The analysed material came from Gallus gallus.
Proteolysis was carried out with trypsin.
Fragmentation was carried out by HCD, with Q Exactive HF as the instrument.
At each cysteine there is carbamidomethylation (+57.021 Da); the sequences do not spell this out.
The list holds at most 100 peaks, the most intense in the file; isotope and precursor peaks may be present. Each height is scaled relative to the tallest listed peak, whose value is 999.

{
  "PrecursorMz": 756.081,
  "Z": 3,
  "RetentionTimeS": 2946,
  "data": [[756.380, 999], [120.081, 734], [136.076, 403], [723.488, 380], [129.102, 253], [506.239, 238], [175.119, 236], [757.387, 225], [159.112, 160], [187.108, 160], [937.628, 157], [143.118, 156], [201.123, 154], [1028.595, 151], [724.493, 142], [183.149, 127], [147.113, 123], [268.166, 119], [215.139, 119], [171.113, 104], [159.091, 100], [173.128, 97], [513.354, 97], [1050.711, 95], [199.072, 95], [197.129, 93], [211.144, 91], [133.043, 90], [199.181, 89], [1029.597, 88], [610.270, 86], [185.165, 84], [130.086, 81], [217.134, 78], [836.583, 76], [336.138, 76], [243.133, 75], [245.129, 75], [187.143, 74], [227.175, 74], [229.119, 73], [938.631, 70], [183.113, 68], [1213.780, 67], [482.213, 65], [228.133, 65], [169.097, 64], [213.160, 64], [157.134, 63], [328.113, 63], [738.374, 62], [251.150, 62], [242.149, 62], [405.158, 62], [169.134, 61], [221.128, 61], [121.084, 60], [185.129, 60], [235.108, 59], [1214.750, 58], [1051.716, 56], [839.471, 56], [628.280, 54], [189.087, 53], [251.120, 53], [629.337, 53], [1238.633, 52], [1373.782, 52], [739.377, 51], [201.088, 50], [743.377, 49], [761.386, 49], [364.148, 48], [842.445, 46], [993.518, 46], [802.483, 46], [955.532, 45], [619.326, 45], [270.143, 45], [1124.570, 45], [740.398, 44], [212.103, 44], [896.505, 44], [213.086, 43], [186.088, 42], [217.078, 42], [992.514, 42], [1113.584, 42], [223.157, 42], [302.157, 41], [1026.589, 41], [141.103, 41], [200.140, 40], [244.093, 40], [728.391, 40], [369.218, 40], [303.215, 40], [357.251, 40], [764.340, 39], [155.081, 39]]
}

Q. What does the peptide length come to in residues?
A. The peptide is 19 residues long.

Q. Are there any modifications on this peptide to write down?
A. No reportable modification.

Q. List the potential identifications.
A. VSVTFDPFCYLTLPLPLKR
Chance of being right: 99%

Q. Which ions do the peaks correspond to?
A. {"175.119": "y1", "303.215": "y2", "513.354": "y4", "723.488": "y6", "836.583": "y7", "937.628": "y8", "1050.711": "y9", "1213.780": "y10", "1373.782": "y11", "187.108": "b2", "200.140": "y3-NH3^2+", "169.097": "b2-H2O", "268.166": "b3-H2O", "369.218": "b4-H2O", "159.112": "a2", "405.158": "internal-PFC", "120.081": "immonium F", "133.043": "immonium C(cam)", "136.076": "immonium Y", "121.084": "immonium F M+1", "724.493": "y6 M+1", "938.631": "y8 M+1", "1051.716": "y9 M+1"}

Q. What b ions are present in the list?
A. b2.

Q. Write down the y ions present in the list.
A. y1, y2, y4, y6, y7, y8, y9, y10 and y11.